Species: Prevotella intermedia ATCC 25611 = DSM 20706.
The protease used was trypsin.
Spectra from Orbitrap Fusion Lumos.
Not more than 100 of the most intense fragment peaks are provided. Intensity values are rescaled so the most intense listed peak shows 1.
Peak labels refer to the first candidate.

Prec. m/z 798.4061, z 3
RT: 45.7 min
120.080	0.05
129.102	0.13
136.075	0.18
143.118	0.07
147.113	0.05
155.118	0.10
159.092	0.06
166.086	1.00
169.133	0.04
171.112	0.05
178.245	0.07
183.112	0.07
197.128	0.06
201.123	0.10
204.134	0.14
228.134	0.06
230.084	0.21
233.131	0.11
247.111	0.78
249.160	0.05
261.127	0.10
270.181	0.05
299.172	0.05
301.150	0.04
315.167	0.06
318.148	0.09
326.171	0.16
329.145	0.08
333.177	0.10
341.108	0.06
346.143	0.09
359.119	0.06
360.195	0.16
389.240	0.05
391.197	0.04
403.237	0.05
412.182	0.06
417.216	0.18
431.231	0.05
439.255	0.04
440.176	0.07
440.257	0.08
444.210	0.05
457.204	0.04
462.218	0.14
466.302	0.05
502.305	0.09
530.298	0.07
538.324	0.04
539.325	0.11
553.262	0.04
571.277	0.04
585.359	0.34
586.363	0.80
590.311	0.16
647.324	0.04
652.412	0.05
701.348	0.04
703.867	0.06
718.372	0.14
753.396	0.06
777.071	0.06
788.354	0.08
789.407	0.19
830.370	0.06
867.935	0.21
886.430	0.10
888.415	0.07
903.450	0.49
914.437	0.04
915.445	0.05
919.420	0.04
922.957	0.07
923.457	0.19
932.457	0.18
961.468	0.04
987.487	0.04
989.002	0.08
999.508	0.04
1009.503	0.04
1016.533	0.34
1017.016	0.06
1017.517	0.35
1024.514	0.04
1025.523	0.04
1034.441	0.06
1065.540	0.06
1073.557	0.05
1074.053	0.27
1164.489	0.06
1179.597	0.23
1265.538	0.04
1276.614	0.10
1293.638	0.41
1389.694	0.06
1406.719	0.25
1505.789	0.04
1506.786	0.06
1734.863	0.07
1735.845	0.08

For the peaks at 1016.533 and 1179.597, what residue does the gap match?
A difference of 163.064 is observed; it matches tyrosine (Y), residue mass 163.063.

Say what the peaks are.
147.113 [y1 +K]; 204.134 [y2 +G]; 333.177 [y3 +E]; 462.218 [y4 +E]; 590.311 [y5 +K]; 718.372 [y6 +Q]; 789.407 [y7 +A]; 903.450 [y8 +N]; 1016.533 [y9 +I]; 1179.597 [y10 +Y]; 1293.638 [y11 +N]; 647.324 [y11^2]; 1406.719 [y12 +L]; 703.867 [y12^2]; 1505.789 [y13 +V]; 753.396 [y13^2]; 1734.863 [y16 +GGD]; 867.935 [y16^2]; 932.457 [y17^2 +Q(deam)]; 989.002 [y18^2 +I]; 1017.517 [y19^2 +G]; 1074.053 [y20^2 +L]; 247.111 [b2 +VM(ox)]; 360.195 [b3 +L]; 417.216 [b4 +G]; 530.298 [b5 +I]; 888.415 [b9]; 987.487 [b10 +V]; 129.102 [y1-H2O]; 315.167 [y3-H2O]; 444.210 [y4-H2O]; 701.348 [y6-NH3]; 886.430 [y8-NH3]; 999.508 [y9-NH3]; 1276.614 [y11-NH3]; 1389.694 [y12-NH3]; 923.457 [y17-H2O^2]; 1065.540 [y20-NH3^2]; 183.112 [b2-CH4SO]; 466.302 [b5-CH4SO]; 502.305 [a5]; 777.071 [precursor-CH4SO^3]; 143.118 [int(LG-CO)]; 171.112 [int(LG)]; 228.134 [int(LN)]; 233.131 [int(M(ox)L-CO)]; 261.127 [int(M(ox)L)]; 299.172 [int(INA)]; 318.148 [int(M(ox)LG)]; 329.145 [int(GGDV)]; 359.119 [int(Q(deam)GGD)]; 391.197 [int(LNY)]; 431.231 [int(M(ox)LGI)]; 136.075 [immonium Y]; 1506.786 [y13 13C]

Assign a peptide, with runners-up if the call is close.
VM(ox)LGIQ(deam)GGDVLNYINAQKEEGK [99%]

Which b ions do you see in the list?
b2, b3, b4, b5, b9 and b10.